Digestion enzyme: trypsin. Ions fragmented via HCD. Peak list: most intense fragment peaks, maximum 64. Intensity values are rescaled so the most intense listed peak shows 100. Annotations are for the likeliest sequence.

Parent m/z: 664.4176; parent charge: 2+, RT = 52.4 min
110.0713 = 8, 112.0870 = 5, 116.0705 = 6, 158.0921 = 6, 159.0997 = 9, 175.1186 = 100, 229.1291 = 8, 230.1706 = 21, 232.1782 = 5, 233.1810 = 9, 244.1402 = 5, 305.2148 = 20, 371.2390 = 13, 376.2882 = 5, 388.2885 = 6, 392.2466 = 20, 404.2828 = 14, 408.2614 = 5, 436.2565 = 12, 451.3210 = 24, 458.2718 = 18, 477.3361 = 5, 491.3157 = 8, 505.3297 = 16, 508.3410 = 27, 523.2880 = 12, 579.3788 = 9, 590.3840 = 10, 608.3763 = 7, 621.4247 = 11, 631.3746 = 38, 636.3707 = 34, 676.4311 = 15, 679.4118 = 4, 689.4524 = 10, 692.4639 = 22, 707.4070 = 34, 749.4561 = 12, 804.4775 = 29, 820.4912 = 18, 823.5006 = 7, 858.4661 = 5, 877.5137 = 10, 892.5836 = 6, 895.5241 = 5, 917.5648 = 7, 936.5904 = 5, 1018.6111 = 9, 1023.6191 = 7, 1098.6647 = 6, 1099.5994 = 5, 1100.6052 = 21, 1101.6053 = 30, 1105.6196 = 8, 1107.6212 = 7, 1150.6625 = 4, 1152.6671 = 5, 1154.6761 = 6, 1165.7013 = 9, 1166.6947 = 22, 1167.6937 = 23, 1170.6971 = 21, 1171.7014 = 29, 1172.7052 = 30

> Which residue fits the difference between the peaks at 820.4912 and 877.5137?
gap=57.0225; residue=glycine (G); residue mass=57.0215

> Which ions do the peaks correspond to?
305.2148 is intact tag, 392.2466 is b1, 451.3210 is y1, 477.3361 is a2, 491.3157 is y2-NH3, 505.3297 is b2, 508.3410 is y2, 608.3763 is a3, 621.4247 is y3, 636.3707 is b3, 679.4118 is a4, 692.4639 is y4, 707.4070 is b4, 820.4912 is b5, 823.5006 is y5, 877.5137 is b6, 936.5904 is y6

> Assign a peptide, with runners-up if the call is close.
1. [TMTpro]-SLMAIGK[TMTpro] (99%)

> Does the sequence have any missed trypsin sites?
Missed sites: 0.